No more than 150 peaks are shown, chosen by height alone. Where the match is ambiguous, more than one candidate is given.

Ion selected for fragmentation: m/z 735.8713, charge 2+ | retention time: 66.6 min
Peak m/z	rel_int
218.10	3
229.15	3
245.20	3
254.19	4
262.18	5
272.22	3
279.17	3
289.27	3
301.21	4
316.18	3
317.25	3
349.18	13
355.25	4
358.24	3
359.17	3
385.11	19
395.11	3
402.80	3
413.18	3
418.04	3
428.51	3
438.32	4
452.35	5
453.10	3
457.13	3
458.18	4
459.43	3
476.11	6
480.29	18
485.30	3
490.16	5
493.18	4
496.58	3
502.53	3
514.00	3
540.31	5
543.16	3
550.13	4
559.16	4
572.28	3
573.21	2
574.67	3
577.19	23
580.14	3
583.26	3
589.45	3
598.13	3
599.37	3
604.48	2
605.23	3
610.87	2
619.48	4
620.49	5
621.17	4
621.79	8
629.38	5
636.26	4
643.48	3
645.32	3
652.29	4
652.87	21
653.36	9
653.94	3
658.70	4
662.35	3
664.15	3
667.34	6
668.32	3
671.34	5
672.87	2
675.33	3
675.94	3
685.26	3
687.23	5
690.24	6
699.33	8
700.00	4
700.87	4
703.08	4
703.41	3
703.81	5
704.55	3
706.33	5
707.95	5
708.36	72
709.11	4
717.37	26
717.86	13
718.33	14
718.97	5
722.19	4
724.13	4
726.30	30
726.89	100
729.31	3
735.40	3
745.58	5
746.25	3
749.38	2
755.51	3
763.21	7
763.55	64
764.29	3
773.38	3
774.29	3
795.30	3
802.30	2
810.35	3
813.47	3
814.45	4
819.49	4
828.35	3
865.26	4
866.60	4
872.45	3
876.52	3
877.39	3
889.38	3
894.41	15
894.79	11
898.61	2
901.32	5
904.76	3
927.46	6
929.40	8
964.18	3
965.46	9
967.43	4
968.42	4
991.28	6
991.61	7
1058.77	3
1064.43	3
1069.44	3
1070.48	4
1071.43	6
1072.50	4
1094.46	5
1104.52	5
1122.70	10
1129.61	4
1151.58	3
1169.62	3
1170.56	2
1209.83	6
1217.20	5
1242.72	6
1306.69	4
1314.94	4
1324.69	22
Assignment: RPLLPADMPMSDK (99%)
Mods: none; Molecular formula: C63H107N17O19S2; Intensity explained: 36%; Bond coverage: 7 of 12; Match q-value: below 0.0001; From protein: phosphoenolpyruvate carboxylase (AB1Y20_013305, A0AB34IN59); Species: Prymnesium parvum; Observed mass: 1469.728 Da; Order not fixed by the main ion series: R1-P2, L3-P5, A6-D7, P9-M10
Peak identities: {"726.89": "precursor-18^2", "708.36": "y6", "763.55": "b7", "577.19": "y5", "1324.69": "b12", "480.29": "y4 or b4", "894.41": "y8", "349.18": "y3", "1122.70": "b10", "262.18": "y2", "452.35": "a4", "1306.69": "b12-18", "254.19": "b2"}

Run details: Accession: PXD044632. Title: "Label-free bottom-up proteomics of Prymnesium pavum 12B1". The sample was sourced from Prymnesium parvum. Enzymatic digestion was performed using trypsin. The peptide ions were fragmented by CID; the mass spectrometer was Orbitrap Fusion. Fragments were measured at unit resolution, so match them within 0.5 m/z.